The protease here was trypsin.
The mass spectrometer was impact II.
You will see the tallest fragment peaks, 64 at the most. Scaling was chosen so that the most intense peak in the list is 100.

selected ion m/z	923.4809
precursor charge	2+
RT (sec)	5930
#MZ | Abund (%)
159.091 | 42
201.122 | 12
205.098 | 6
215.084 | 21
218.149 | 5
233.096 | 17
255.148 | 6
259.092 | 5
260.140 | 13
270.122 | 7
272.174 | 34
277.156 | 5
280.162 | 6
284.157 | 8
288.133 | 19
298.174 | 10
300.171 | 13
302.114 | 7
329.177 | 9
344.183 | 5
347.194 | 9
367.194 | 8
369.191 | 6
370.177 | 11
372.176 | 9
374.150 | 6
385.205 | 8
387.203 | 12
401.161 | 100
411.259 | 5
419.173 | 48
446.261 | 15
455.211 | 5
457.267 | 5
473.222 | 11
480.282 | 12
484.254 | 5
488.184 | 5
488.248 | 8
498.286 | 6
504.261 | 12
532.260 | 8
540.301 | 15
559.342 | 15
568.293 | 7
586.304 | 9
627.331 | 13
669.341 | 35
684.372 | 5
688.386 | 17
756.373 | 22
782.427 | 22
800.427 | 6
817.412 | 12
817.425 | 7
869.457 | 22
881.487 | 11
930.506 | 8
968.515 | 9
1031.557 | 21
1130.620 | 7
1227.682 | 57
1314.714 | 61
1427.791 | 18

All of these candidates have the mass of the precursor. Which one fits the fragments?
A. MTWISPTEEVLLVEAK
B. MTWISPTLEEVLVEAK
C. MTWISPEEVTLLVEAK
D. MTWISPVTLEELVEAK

Which one? D, MTWISPVTLEELVEAK. b and y ions matched: 11 for A, 11 for B, 11 for C and 15 for D.

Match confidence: firm
What each peak is:
- b3-H2O, 401.161
- y12, 1314.714
- y11, 1227.682
- b3, 419.173
- immonium W, 159.091
- internal-PVTLEE, 669.341
- internal-WI-CO, 272.174
- y9, 1031.557
- b2-H2O, 215.084
- internal-TW, 288.133
- y13, 1427.791
- b2, 233.096
- y6, 688.386
- y5, 559.342
- y4, 446.261
- internal-PVTLE, 540.301
- internal-TW-CO, 260.140
- internal-WI, 300.171
- a4, 504.261
- internal-WIS, 387.203
- y2-NH3, 201.122
- internal-TLEE, 473.222
- internal-ISP, 298.174
- y3-H2O, 329.177
- y3, 347.194
- internal-LEE, 372.176
- b4, 532.260
- internal-TWIS, 488.248
- internal-SPVT, 385.205
- internal-SPV, 284.157
- y8, 930.506
- internal-TW-H2O, 270.122
- y10, 1130.620
- y7, 817.425
- a2, 205.098
- internal-ISP-H2O, 280.162
- internal-WIS-H2O, 369.191
- internal-PVTL, 411.259
- y2, 218.149
- internal-EE, 259.092
- internal-WISP, 484.254